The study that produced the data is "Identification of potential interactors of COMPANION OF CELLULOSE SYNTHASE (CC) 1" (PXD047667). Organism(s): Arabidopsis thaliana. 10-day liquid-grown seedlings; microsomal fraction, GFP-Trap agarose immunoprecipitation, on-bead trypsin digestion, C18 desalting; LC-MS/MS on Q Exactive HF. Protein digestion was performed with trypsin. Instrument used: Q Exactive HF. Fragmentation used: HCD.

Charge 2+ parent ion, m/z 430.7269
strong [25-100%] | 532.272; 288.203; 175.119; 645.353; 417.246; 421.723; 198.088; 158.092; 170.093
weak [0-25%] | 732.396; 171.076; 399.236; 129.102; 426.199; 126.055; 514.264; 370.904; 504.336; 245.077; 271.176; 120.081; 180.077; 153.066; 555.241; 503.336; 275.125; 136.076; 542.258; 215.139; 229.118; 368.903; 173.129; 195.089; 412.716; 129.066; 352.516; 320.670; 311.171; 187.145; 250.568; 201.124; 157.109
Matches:
1. QSLDELR - 25%
2. QLSDELR - 25%
3. QISDELR - 25%
Labelled peaks for the leading candidate: 532.272 = y4 | 288.203 = y2 | 175.119 = y1 | 645.353 = y5 | 417.246 = y3 | 421.723 = prec-H2O 2+ | 198.088 = b2-H2O | 158.092 = y1-NH3 | 732.396 = y6 | 399.236 = y3-H2O | 426.199 = b4-H2O | 514.264 = y4-H2O | 245.077 = int(DE) | 271.176 = y2-NH3 | 555.241 = b5-H2O | 229.118 = int(LD) | 173.129 = int(SL-CO) | 311.171 = b3-H2O | 201.124 = int(SL) | 157.109 = y1-H2O